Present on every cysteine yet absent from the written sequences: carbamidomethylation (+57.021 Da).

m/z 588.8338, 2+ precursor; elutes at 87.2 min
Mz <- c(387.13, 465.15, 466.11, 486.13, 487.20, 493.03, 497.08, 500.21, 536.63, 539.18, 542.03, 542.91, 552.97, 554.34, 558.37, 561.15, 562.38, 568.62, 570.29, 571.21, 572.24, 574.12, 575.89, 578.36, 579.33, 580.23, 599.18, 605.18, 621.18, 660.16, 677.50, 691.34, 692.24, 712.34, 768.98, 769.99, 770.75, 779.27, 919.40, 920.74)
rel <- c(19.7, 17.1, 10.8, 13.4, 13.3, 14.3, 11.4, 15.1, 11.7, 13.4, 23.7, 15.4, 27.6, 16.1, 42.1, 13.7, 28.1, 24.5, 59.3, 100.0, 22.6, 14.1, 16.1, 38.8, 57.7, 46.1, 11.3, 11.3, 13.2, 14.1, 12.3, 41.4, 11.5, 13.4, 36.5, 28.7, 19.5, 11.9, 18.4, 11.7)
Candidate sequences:
#1 SGLEVLLNGFK: confident, 99%
Modifications: none
Formula: C54H89N13O16
Calculated monoisotopic mass: 1175.6550 Da
Share of listed intensity explained: 20%
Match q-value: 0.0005
Order not fixed by the main ion series: S1-L3, N8-K11
Fragment matches: 387.13 b4+; 465.15 y4+; 486.13 b5+; 578.36 y5+; 599.18 b6+; 691.34 y6+; 692.24 y6+ 13C; 712.34 b7+; 919.40 y8+

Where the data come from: Sample organism: Pieris rapae rapae. Protease for the digest: trypsin. MS instrument: Orbitrap Fusion Lumos | fragmentation: CID. The fragment scans are low resolution (about ±0.5 m/z).